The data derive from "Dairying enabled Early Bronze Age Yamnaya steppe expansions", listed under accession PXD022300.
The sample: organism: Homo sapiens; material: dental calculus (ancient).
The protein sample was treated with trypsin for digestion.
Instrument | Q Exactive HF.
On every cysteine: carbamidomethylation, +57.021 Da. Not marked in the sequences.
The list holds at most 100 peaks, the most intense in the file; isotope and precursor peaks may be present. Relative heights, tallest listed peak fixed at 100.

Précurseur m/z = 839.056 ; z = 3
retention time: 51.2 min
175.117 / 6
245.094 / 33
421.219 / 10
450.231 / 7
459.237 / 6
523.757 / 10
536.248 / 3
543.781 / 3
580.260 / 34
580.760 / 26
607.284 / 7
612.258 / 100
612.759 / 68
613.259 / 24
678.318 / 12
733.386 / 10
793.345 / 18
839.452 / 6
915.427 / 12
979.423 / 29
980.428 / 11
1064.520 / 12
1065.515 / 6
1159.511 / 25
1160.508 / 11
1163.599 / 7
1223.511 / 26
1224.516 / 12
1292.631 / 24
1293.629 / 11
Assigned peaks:
mz,ion
175.117,y1
421.219,y3
536.248,y4
607.284,y5
678.318,y6
793.345,y7
979.423,y8
1223.511,y10
612.258,y10^2+
733.386,b7
1064.520,b10
1163.599,b11
1292.631,b12
915.427,y8-CH4SO
1159.511,y10-CH4SO
580.260,y10-CH4SO^2+
459.237,b9-H2O^2+
523.757,b10-H2O^2+
245.094,internal-PM[+15.9949]
580.760,y10-CH4SO^2+ isotope
612.759,y10^2+ isotope
613.259,y10^2+ 2nd isotope
980.428,y8 isotope
1065.515,b10 isotope
1160.508,y10-CH4SO isotope
1224.516,y10 isotope
1293.629,b12 isotope
Peptide matches: {"TAAKDFVTTEVEPM[+15.9949]WDAADVM[+15.9949]R": "very high"}
Formula: C108H167N27O38S2
Share of listed intensity explained: 97%
Bonds covered: 11 of 21
Measured neutral mass: 2514.146 Da